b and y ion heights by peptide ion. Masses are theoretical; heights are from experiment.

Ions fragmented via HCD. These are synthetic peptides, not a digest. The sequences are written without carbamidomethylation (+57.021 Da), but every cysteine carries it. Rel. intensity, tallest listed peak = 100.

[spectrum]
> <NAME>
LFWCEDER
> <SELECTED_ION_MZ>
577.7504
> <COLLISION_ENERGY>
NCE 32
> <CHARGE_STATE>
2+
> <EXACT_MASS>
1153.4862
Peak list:
175.1190 : 10 [y1]
261.1598 : 14 [b2]
304.1616 : 40 [y2]
354.6345 : 1 [y5++]
419.1885 : 8 [y3]
447.2391 : 1 [b3]
447.6742 : 7 [y6++]
521.2084 : 2 [y7++]
548.2311 : 17 [y4]
607.2697 : 1 [b4]
708.2617 : 65 [y5]
894.3411 : 100 [y6]
1041.4094 : 17 [y7]

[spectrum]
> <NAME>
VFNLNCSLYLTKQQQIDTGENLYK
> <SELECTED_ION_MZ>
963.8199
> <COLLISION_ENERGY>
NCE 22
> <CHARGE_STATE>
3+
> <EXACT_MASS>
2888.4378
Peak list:
147.1128 : 3 [y1]
247.1441 : 30 [b2]
310.1761 : 7 [y2]
361.1870 : 38 [b3]
474.2711 : 18 [b4]
537.3031 : 3 [y4]
588.3140 : 15 [b5]
654.8251 : 4 [y11++]
723.3672 : 8 [y6]
748.3447 : 8 [b6]
782.9019 : 33 [y13++]
791.4083 : 3 [b13++]
824.4149 : 12 [y7]
833.4258 : 40 [y14++]
835.3767 : 3 [b7]
855.4376 : 15 [b14++]
889.9678 : 36 [y15++]
919.4669 : 23 [b15++]
939.4418 : 35 [y8]
948.4608 : 7 [b8]
971.4995 : 50 [y16++]
976.0089 : 19 [b16++]
1028.0415 : 14 [y17++]
1033.5225 : 6 [b17++]
1052.5259 : 24 [y9]
1071.5575 : 44 [y18++]
1084.0463 : 8 [b18++]
1111.5240 : 9 [b9]
1151.5729 : 53 [y19++]
1180.5845 : 17 [y10]
1208.5942 : 100 [y20++]
1224.6082 : 3 [b10]
1265.1364 : 43 [y21++]
1290.6417 : 7 [b22++]
1308.6431 : 10 [y11]
1322.1578 : 87 [y22++]
1325.6559 : 8 [b11]
1395.6920 : 7 [y23++]
1581.8093 : 3 [b13]

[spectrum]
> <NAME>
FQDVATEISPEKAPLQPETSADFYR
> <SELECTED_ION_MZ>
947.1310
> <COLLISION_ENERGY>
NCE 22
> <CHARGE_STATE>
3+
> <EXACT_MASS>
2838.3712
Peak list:
175.1190 : 3 [y1]
276.1343 : 26 [b2]
338.1823 : 1 [y2]
391.1612 : 25 [b3]
485.2507 : 8 [y3]
490.2296 : 19 [b4]
543.2485 : 57 [y9++]
561.2667 : 12 [b5]
600.2776 : 2 [y4]
607.2778 : 6 [y10++]
662.3144 : 8 [b6]
671.3148 : 3 [y5]
708.8539 : 6 [b13++]
712.3463 : 28 [y12++]
747.8648 : 5 [y13++]
757.3803 : 4 [b14++]
758.3468 : 7 [y6]
791.3570 : 13 [b7]
811.9123 : 3 [y14++]
813.9223 : 7 [b15++]
859.3945 : 10 [y7]
876.4336 : 4 [y15++]
877.9516 : 48 [b16++]
904.4411 : 17 [b8]
924.9600 : 47 [y16++]
926.4780 : 6 [b17++]
968.4760 : 70 [y17++]
988.4371 : 3 [y8]
991.4731 : 11 [b9]
1025.0181 : 33 [y18++]
1085.4899 : 100 [y9]
1089.5393 : 20 [y19++]
1140.0631 : 32 [y20++]
1175.5817 : 38 [y21++]
1213.5483 : 7 [y10]
1225.1160 : 7 [y22++]
1282.6294 : 27 [y23++]
1326.6324 : 3 [y11]
1416.7006 : 15 [b13]
1423.6852 : 12 [y12]
1494.7223 : 2 [y13]
1626.8374 : 4 [b15]
1754.8960 : 8 [b16]

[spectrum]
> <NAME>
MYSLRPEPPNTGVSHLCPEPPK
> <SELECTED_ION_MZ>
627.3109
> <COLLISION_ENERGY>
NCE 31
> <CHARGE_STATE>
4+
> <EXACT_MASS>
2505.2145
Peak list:
147.1128 : 22 [y1]
171.1128 : 6 [y3++]
244.1656 : 24 [y2]
295.1111 : 14 [b2]
326.1678 : 4 [b5++]
341.2183 : 76 [y3]
382.1431 : 5 [b3]
487.7419 : 4 [b8++]
489.2473 : 10 [y8++]
532.7633 : 11 [y9++]
543.9399 : 25 [y15+++]
556.2717 : 6 [b15+++]
567.3137 : 11 [y5]
593.2897 : 5 [b10++]
610.8082 : 9 [y11++]
619.3051 : 10 [y17+++]
661.3321 : 10 [y12++]
671.3388 : 6 [y18+++]
709.0335 : 15 [y19+++]
718.3536 : 12 [y13++]
727.3444 : 15 [y6]
738.0441 : 100 [y20+++]
766.8799 : 16 [y14++]
792.3986 : 78 [y21+++]
815.4063 : 21 [y15++]
840.4284 : 15 [y7]
877.4236 : 20 [b7]
1064.5193 : 11 [y9]

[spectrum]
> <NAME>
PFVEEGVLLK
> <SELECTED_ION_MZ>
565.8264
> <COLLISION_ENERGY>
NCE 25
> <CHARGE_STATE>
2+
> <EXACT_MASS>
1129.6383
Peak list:
147.1128 : 16 [y1]
245.1284 : 100 [b2]
260.1969 : 11 [y2]
344.1969 : 29 [b3]
373.2809 : 8 [y3]
443.7658 : 1 [y8++]
472.3493 : 1 [y4]
473.2395 : 12 [b4]
517.3000 : 5 [y9++]
529.3708 : 14 [y5]
602.2820 : 6 [b5]
658.4134 : 14 [y6]
659.3035 : 2 [b6]
758.3719 : 7 [b7]
787.4560 : 39 [y7]
871.4560 : 8 [b8]
886.5244 : 80 [y8]
984.5400 : 4 [b9]
1033.5928 : 25 [y9]

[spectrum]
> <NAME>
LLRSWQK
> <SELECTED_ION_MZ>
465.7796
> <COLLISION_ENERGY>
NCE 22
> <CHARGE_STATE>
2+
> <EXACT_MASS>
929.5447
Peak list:
147.1128 : 46 [y1]
227.1754 : 6 [b2]
275.1714 : 4 [y2]
383.2765 : 6 [b3]
392.7269 : 16 [b6++]
409.2376 : 6 [y6++]
470.3085 : 7 [b4]
548.2827 : 3 [y4]
656.3879 : 36 [b5]
704.3839 : 13 [y5]
784.4464 : 100 [b6]
817.4679 : 3 [y6]

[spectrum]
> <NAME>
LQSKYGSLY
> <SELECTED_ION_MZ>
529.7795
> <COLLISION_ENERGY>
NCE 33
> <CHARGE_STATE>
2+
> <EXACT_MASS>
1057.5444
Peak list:
182.0812 : 98 [y1]
242.1499 : 42 [b2]
295.1652 : 16 [y2]
329.1819 : 6 [b3]
382.1973 : 2 [y3]
382.7005 : 2 [b7++]
439.2187 : 2 [y4]
457.2769 : 2 [b4]
602.2820 : 17 [y5]
620.3402 : 5 [b5]
677.3617 : 2 [b6]
730.3770 : 17 [y6]
764.3937 : 20 [b7]
817.4091 : 100 [y7]
877.4778 : 8 [b8]
945.4677 : 12 [y8]

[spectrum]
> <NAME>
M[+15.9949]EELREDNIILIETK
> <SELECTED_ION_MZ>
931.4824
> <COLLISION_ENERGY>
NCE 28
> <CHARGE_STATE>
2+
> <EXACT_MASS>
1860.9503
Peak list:
147.1128 : 22 [y1]
248.1605 : 100 [y2]
377.2031 : 57 [y3]
406.1279 : 3 [b3]
490.2871 : 55 [y4]
517.2164 : 23 [b8++]
573.7584 : 90 [b9++]
603.3712 : 51 [y5]
630.3005 : 80 [b10++]
686.8425 : 68 [b11++]
716.4553 : 16 [y6]
728.9221 : 14 [y12++]
743.3845 : 12 [b12++]
793.4434 : 19 [y13++]
807.9058 : 11 [b13++]
858.4296 : 9 [b14++]
919.3826 : 23 [b7]
943.5823 : 16 [y8]
1033.4255 : 14 [b8]
1146.5095 : 38 [b9]
1259.5936 : 54 [b10]
1372.6777 : 52 [b11]
1485.7617 : 30 [b12]
1614.8043 : 18 [b13]

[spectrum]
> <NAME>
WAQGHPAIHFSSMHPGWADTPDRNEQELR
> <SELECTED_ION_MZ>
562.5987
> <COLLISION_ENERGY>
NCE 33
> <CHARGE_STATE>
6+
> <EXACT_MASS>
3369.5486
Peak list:
175.1190 : 33 [y1]
258.1237 : 8 [b2]
288.2030 : 54 [y2]
290.6350 : 3 [b5++]
386.1950 : 19 [y9+++]
417.2456 : 6 [y3]
472.7491 : 32 [y7++]
499.7514 : 6 [b9++]
530.2625 : 11 [y8++]
545.3042 : 14 [y4]
573.2856 : 5 [b10++]
578.7889 : 87 [y9++]
581.2720 : 4 [b16+++]
595.2834 : 69 [y15+++]
629.3127 : 100 [y10++]
640.9697 : 9 [y16+++]
643.2985 : 20 [b17+++]
660.3176 : 5 [b12++]
674.3468 : 8 [y5]
686.8262 : 34 [y11++]
713.6606 : 5 [y18+++]
722.3448 : 57 [y12++]
742.6713 : 11 [y19+++]
788.3897 : 23 [y6]
791.6941 : 12 [y20+++]
815.3844 : 39 [y13++]
837.3804 : 11 [y21+++]
843.8951 : 55 [y14++]
861.4366 : 8 [b8]
892.4215 : 61 [y15++]
931.1050 : 10 [y24+++]